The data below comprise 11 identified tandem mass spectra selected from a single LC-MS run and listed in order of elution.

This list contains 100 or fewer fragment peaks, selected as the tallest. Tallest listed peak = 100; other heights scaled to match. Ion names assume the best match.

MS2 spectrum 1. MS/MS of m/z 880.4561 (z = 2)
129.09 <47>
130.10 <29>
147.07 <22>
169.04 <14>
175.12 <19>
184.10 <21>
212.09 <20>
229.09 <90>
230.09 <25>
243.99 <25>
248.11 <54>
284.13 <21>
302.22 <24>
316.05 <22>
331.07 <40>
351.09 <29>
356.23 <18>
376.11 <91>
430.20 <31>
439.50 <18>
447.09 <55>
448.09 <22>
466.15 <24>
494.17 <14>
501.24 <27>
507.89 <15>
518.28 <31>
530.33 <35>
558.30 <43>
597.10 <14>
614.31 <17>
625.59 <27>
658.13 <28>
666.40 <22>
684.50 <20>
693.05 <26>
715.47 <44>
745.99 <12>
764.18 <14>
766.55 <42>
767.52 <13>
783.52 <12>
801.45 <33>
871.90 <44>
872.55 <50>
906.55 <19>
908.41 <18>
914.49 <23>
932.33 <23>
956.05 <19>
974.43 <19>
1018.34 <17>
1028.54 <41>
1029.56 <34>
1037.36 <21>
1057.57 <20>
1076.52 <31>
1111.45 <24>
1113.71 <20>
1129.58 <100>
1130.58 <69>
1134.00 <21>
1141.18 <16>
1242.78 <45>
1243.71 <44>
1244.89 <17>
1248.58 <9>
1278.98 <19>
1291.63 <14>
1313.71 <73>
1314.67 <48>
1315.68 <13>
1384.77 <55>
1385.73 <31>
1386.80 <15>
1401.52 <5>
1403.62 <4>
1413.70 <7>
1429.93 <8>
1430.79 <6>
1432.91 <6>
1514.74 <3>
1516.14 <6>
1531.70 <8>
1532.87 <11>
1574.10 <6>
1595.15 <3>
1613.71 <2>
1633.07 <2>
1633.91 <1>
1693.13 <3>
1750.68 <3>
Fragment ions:
147.07: y1 +K
331.07: y3 +PS
558.30: y5 +RA
801.45: y7 +QD
914.49: y8 +L
1028.54: y9 +N
1129.58: y10 +T
1242.78: y11 +L
1313.71: y12 +A
1384.77: y13 +A
693.05: y13²⁺
1531.70: y14 +F
766.55: y14²⁺
229.09: b2 +NN
376.11: b3 +F
447.09: b4 +A
518.28: b5 +A
1613.71: b15
129.09: y1-H2O
1514.74: y14-NH3
212.09: b2-NH3
430.20: b4-NH3
501.24: b5-NH3
614.31: b6-NH3
715.47: b13²⁺ or b7-NH3
871.90: prec-H2O²⁺
448.09: b4+i
1029.56: y9+i
1130.58: y10+i
1243.71: y11+i
1314.67: y12+i
1385.73: y13+i
Leading candidate: NNFAALTNLQDRAPSK (99%)
Theoretical neutral mass: 1758.9013 Da
Precursor error: -2.1 ppm
Neutral mass: 1758.898 Da

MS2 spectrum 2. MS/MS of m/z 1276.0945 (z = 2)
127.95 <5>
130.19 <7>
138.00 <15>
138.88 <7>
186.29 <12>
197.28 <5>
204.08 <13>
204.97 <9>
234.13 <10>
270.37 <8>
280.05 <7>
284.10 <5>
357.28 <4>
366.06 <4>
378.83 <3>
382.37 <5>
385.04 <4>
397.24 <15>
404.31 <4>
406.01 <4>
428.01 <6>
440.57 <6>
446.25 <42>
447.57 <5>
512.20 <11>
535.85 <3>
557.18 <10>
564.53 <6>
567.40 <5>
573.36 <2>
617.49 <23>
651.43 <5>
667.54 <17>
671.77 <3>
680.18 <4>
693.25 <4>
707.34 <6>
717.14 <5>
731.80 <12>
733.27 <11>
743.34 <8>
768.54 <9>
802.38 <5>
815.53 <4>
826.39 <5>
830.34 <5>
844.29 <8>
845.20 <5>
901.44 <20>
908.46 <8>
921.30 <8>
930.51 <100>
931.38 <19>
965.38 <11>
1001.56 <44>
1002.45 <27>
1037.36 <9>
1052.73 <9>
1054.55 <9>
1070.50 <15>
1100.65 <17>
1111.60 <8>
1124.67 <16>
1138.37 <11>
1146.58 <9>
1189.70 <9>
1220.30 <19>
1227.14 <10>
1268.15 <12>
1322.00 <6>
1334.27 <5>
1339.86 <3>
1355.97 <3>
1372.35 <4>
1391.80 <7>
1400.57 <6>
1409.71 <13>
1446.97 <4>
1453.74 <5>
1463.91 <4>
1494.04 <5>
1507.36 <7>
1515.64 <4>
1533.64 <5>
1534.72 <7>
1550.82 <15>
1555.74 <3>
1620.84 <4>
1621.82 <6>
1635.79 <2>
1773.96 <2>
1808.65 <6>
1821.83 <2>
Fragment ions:
234.13: y2 +SK
446.25: y4 +PD
617.49: y6 +GN
930.51: y9 +PTD
1001.56: y10 +A
1100.65: y11 +V
1620.84: y16
397.24: b4
743.34: b8
1550.82: b16
1621.82: b17 +A
130.19: y1-NH3
815.53: y8-H2O
1515.64: y15-H2O
567.40: b6-H2O
826.39: b9-H2O
270.37: a3
1002.45: y10+i
Leading candidate: IPSVTSGTTSSSNTMVAPTDGNPDSK (90%)
Theoretical neutral mass: 2550.1755 Da
Precursor error: -0.4 ppm
Neutral mass: 2550.174 Da

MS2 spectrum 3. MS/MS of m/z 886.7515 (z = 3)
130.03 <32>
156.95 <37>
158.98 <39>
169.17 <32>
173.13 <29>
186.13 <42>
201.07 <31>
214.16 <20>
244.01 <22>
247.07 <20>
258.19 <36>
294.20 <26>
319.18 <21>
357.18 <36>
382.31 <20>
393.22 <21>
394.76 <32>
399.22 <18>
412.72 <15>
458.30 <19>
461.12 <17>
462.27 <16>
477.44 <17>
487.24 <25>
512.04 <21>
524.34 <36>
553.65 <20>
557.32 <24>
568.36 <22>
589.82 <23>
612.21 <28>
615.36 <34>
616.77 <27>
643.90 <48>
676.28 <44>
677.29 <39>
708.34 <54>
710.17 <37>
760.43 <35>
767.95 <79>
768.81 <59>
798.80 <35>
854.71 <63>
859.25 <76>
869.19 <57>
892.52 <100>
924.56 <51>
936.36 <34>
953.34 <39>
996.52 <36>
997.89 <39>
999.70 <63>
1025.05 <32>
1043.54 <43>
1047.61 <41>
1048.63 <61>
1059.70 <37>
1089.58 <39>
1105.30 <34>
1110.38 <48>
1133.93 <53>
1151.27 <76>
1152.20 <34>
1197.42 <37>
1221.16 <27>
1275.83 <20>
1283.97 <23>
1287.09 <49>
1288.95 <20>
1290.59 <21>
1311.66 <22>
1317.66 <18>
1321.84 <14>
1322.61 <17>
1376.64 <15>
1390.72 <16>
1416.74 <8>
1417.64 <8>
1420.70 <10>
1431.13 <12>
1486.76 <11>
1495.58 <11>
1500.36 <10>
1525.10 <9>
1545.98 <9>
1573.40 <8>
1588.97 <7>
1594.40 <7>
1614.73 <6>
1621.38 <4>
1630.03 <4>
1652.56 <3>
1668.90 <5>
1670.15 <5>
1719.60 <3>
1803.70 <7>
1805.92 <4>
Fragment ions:
854.71: y8
1048.63: y10 +HG
1321.84: y12 +WS
1420.70: y13 +V
1588.97: y15 +PA
859.25: y17²⁺ +GA
1059.70: y22²⁺
357.18: b3 +IDQ
999.70: b11
924.56: b10-H2O
Leading candidate: IDQPSAGDASGAPAVWSHGYTEASGVK (99%)
Theoretical neutral mass: 2657.2358 Da
Precursor error: -1.2 ppm
Neutral mass: 2657.233 Da

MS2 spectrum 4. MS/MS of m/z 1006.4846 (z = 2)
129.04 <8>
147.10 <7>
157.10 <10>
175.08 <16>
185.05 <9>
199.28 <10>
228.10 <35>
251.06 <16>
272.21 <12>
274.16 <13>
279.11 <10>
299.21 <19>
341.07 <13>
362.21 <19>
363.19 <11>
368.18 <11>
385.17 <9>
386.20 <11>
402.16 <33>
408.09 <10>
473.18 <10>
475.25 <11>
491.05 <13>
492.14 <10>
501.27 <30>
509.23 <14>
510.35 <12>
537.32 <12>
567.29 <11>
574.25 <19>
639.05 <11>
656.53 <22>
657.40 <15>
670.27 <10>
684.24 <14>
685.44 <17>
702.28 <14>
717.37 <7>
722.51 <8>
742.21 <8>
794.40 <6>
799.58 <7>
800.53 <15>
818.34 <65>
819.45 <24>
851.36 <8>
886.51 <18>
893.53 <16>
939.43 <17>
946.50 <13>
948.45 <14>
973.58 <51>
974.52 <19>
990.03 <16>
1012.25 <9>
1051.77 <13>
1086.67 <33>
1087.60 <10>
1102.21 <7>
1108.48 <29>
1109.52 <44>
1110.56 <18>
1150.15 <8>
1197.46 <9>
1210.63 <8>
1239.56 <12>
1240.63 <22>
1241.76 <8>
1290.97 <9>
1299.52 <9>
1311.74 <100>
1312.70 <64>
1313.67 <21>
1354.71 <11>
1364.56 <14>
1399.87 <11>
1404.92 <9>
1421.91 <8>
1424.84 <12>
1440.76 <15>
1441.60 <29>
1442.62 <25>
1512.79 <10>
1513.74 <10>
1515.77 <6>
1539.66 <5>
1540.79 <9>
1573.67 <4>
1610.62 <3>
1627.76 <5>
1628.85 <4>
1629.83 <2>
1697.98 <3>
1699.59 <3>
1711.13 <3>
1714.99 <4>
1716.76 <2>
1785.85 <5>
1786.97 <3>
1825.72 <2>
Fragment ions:
147.10: y1 +K
362.21: y4 +GSA
475.25: y5 +L
851.36: y9
1051.77: y11 +LS
1108.48: y12 +G
1239.56: y13 +M
1440.76: y15 +SN
1539.66: y16 +V
185.05: b2 +AL
272.21: b3 +S
386.20: b4 +N
473.18: b5 +S
129.04: y1-H2O
368.18: b4-H2O
886.51: b9-H2O
157.10: a2
Leading candidate: ALSNSVSNMGLSDSSSLGSAK (90%)
Theoretical neutral mass: 2010.9528 Da
Precursor error: +0.9 ppm
Neutral mass: 2010.955 Da

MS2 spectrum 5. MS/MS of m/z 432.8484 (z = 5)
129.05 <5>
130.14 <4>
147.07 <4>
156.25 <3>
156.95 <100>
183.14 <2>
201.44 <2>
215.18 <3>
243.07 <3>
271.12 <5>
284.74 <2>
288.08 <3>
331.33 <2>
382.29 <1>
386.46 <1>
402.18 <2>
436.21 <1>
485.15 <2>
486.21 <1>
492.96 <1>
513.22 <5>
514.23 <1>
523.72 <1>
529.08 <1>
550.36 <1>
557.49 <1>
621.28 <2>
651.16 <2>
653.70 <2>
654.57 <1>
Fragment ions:
147.07: y1 +K
288.08: b2 +MR
513.22: b4 +PQ
129.05: y1-H2O
243.07: y2-NH3
271.12: b2-NH3
514.23: b4+i
Leading candidate: MRPQMPIHQNLKELLAIK (90%)
Theoretical neutral mass: 2159.2071 Da
Precursor error: -0.7 ppm
Neutral mass: 2159.206 Da

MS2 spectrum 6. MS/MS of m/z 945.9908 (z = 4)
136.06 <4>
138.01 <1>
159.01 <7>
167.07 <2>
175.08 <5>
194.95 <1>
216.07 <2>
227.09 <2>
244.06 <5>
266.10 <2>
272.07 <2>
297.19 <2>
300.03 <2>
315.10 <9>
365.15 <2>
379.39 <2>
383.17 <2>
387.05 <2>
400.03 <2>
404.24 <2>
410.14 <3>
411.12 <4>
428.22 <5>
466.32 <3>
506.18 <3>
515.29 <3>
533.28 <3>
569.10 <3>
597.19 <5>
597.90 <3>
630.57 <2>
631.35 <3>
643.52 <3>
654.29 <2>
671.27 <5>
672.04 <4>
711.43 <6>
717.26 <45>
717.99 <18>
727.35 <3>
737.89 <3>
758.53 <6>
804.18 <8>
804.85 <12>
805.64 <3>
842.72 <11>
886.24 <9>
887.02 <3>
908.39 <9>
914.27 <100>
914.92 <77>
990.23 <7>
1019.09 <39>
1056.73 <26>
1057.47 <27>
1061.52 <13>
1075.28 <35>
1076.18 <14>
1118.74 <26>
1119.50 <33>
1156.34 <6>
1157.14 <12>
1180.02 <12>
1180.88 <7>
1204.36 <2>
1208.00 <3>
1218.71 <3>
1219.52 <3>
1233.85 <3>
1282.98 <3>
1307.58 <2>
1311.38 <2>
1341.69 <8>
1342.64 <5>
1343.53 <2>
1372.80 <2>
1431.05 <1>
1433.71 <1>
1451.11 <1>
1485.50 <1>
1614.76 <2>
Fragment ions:
175.08: y1 +R
758.53: y15²⁺
842.72: y17²⁺ +PA
886.24: y18²⁺ +S
1075.28: y22²⁺
717.26: y22³⁺
1282.98: y27²⁺
1311.38: y28²⁺ +G
1019.09: y33³⁺
1056.73: y34³⁺ +I
1118.74: y35³⁺ +W
1180.02: y37³⁺ +AL
244.06: b2 +QD
315.10: b3 +A
428.22: b4 +L
727.35: b6 +WI
914.27: b19²⁺
227.09: b2-NH3
297.19: b3-H2O
410.14: b4-H2O
597.19: b5-NH3
216.07: a2
1061.52: a10
159.01: imm W
Leading candidate: QDALWISTSSAGTGGAEPPALSPAPASPARPVSPAPGRR (90%)
Theoretical neutral mass: 3779.9343 Da
Precursor error: -0.1 ppm
Neutral mass: 3779.934 Da

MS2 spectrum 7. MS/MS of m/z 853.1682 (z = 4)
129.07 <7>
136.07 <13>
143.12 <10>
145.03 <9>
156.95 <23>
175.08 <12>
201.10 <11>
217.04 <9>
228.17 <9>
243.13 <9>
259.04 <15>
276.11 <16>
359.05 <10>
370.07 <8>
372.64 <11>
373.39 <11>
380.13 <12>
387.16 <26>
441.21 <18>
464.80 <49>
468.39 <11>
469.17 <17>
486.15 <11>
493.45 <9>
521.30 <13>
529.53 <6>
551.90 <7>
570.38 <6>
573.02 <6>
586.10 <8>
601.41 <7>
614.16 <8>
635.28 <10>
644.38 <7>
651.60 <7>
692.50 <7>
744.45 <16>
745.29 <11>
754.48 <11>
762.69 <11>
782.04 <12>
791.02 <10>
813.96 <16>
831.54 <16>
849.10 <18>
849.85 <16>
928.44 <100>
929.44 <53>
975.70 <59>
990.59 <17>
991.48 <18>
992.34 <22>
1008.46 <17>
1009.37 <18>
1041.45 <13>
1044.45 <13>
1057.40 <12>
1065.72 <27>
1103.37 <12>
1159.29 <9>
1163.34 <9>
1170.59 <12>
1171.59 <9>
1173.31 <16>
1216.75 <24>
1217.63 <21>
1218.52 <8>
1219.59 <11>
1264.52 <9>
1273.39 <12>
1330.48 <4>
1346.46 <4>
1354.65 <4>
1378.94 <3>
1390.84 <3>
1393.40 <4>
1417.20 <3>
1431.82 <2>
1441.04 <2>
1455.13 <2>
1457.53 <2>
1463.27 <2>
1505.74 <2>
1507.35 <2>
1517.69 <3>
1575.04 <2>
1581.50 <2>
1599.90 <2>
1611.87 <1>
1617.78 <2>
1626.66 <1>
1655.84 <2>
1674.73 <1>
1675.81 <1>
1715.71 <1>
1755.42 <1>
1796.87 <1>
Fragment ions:
175.08: y1 +R
744.45: y6
372.64: y6²⁺
831.54: y7 +S
928.44: y8 +P
464.80: y8²⁺
1041.45: y9 +I
521.30: y9²⁺
1170.59: y10 +E
635.28: y11²⁺ +V
813.96: y14²⁺ +QND
992.34: y17²⁺ +LDK
1065.72: y18²⁺ +F
1173.31: y20²⁺ +NT
1216.75: y21²⁺ +S
1273.39: y22²⁺ +I
1354.65: y23²⁺ +Y
975.70: y25³⁺ +SE
145.03: b2 +SG
259.04: b3 +N
387.16: b4 +Q
486.15: b5 +V
1655.84: b15
370.07: b4-NH3
469.17: b5-NH3
586.10: y10²⁺ or y15³⁺
136.07: imm Y
929.44: y8+i
1171.59: y10+i
Leading candidate: SGNQVSEYISNTFLDKQNDVEIPSPTQKDR (99%)
Theoretical neutral mass: 3408.6434 Da
Precursor error: +0.1 ppm
Neutral mass: 3408.644 Da

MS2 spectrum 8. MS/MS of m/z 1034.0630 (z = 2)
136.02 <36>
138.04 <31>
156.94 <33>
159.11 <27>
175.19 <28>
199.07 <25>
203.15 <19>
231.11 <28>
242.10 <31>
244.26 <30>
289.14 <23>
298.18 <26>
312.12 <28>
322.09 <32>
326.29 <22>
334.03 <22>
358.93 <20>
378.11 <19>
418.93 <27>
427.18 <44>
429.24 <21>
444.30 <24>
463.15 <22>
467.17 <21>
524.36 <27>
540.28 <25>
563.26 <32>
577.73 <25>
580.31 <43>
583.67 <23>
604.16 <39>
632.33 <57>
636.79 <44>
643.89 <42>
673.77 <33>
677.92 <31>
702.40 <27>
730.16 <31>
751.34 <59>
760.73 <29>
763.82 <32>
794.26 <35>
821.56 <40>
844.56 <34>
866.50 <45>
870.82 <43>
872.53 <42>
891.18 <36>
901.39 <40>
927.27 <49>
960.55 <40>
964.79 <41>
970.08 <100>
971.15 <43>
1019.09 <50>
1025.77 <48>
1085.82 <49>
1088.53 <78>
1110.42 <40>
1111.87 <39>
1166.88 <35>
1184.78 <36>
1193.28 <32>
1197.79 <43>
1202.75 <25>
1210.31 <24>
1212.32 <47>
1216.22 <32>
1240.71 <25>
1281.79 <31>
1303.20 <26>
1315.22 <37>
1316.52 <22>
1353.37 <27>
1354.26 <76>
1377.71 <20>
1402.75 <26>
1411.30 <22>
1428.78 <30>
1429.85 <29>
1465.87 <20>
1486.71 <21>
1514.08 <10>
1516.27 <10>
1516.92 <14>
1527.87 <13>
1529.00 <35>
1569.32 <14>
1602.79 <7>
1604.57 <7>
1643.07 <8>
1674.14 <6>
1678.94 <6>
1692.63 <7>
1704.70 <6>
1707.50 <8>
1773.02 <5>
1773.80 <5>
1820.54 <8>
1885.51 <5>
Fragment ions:
175.19: y1 +R
760.73: y7
960.55: y9 +EA
1088.53: y10 +K
1428.78: y13 +NLI
1527.87: y14 +V
312.12: b3 +SHS
427.18: b4 +D
540.28: b5 +I
866.50: b8 +VNL
1678.94: b16
1429.85: y13+i
Leading candidate: SHSDIVNLIKEAGNTVTLR (90%)
Theoretical neutral mass: 2066.1120 Da
Precursor error: -0.3 ppm
Neutral mass: 2066.111 Da

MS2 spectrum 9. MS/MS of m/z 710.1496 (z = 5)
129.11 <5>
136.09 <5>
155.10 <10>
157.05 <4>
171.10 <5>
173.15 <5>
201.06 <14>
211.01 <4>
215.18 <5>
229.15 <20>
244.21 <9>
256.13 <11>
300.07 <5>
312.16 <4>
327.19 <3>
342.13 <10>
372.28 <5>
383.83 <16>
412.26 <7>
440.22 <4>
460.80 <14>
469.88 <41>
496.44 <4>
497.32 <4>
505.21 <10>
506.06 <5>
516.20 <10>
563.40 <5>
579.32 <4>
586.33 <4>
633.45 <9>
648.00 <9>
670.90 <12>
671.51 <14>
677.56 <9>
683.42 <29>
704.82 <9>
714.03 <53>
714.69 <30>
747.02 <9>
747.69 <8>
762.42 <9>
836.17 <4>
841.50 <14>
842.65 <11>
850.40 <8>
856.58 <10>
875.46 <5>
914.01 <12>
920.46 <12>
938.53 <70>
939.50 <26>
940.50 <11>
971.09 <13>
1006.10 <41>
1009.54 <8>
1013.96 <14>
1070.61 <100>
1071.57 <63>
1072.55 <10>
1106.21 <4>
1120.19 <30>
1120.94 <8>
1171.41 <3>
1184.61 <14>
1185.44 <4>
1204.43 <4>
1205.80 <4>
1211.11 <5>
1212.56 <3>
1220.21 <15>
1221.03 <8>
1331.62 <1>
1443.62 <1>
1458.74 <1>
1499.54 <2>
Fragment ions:
244.21: y2 +PK
372.28: y4 +GA
586.33: y6 +TI
683.42: y7 +P
342.13: y7²⁺
841.50: y9 +GT
938.53: y10 +P
469.88: y10²⁺
1009.54: y11 +A
505.21: y11²⁺
327.19: b2 +YY
579.32: b4 +DH
1499.54: b12
856.58: b14²⁺ +VI
914.01: b15²⁺ +D
1006.10: b17²⁺ +LA
1070.61: b18²⁺ +E
714.03: b18³⁺
1120.19: b19²⁺ +V
747.02: b19³⁺
1184.61: b20²⁺ +E
1220.21: b21²⁺ +A
129.11: y1-H2O
920.46: y10-H2O
1211.11: b21-H2O²⁺
939.50: y10+i
Leading candidate: YYDHRMDTECKGVIDLAEVEAVAPGTPTIGAPK (99%)
Theoretical neutral mass: 3545.7171 Da
Precursor error: -1.5 ppm
Neutral mass: 3545.712 Da

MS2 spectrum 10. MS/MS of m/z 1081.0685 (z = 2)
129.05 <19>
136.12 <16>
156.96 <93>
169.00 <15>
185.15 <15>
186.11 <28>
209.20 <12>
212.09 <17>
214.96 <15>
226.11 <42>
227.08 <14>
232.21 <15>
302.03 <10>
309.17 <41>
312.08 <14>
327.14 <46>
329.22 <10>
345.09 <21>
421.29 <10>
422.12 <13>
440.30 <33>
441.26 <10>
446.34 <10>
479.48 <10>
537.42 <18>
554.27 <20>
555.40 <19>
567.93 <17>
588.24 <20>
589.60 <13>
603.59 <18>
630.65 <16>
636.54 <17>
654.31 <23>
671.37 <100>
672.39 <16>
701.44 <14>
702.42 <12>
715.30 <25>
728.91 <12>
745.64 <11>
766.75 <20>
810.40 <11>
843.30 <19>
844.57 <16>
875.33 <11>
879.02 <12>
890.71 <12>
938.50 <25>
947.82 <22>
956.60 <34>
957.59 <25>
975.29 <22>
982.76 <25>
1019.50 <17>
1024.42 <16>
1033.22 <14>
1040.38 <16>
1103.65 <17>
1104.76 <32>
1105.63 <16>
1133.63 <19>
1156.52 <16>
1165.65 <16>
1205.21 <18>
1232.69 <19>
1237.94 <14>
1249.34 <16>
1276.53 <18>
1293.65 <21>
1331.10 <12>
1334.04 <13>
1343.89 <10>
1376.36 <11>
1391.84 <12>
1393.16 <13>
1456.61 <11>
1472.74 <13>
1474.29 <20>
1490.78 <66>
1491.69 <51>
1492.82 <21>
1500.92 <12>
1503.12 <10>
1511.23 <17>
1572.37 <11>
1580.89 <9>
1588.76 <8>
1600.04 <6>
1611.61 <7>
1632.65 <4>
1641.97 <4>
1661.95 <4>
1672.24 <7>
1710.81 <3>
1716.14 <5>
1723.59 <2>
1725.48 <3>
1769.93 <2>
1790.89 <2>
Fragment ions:
232.21: y2 +NV
345.09: y3 +L
446.34: y4 +T
671.37: y6 +PQ
588.24: b5
843.30: b8 +PSA
956.60: b9 +I
1103.65: b10 +F
1490.78: b14
1716.14: b16 +PQ
327.14: y3-H2O
654.31: y6-NH3
938.50: b9-H2O
1472.74: b14-H2O
672.39: y6+i
957.59: b9+i
1491.69: b14+i
Leading candidate: KFTPNPSAIFQTSAPQTLNV (90%)
Theoretical neutral mass: 2160.1215 Da
Precursor error: +0.4 ppm
Neutral mass: 2160.122 Da

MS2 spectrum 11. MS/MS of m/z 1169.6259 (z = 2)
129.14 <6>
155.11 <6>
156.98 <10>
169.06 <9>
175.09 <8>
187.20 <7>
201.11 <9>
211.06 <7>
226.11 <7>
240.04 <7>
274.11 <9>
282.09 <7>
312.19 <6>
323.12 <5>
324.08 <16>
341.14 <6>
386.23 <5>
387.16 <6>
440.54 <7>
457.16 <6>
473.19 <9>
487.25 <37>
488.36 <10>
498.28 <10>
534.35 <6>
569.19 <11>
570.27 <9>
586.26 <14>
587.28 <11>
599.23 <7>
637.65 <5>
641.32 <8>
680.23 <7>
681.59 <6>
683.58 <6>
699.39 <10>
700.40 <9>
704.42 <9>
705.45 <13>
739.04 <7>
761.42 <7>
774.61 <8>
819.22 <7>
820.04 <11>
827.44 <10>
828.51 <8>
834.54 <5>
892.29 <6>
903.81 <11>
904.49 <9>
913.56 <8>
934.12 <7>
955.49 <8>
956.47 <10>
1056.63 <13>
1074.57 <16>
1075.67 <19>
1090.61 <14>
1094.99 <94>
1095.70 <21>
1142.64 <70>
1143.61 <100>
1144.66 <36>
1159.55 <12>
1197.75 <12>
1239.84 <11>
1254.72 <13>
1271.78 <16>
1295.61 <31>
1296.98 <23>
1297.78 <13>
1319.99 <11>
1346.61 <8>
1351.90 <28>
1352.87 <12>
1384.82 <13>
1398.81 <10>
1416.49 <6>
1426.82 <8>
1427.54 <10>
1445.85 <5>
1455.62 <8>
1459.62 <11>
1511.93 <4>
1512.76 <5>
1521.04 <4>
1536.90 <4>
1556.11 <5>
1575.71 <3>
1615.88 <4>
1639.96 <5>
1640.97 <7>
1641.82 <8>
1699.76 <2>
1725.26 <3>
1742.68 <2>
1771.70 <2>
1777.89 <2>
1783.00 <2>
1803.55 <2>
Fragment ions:
175.09: y1 +R
274.11: y2 +V
387.16: y3 +L
534.35: y4 +F
704.42: y6 +GL
1142.64: y10
1511.93: y13 +QLQ
1639.96: y14 +Q
201.11: b2 +IS
386.23: b4 +GQ
586.26: b6 +EA
699.39: b7 +I
827.44: b8 +Q
955.49: b9 +Q
156.98: y1-H2O
240.04: b3-H2O
498.28: b5-NH3
569.19: b6-NH3
487.25: a5
Leading candidate: ISGQEAIQQLQPPEDGLFLVR (99%)
Theoretical neutral mass: 2337.2329 Da
Precursor error: +1.9 ppm
Neutral mass: 2337.237 Da

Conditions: The sample material stems from Mus musculus. Brain subcellular fractionation gave CHAPS-solubilised synaptic membranes; co-IP used anti-CTNND2 or IgG cross-linked to protein G magnetic beads; on-bead trypsin/LysC digestion; C18 StageTip desalting; LC-MS/MS on an Orbitrap Fusion. Enzyme: trypsin. Data were collected with HCD fragmentation on Orbitrap Fusion. Fragment masses are of low resolution, good to about 0.5 m/z.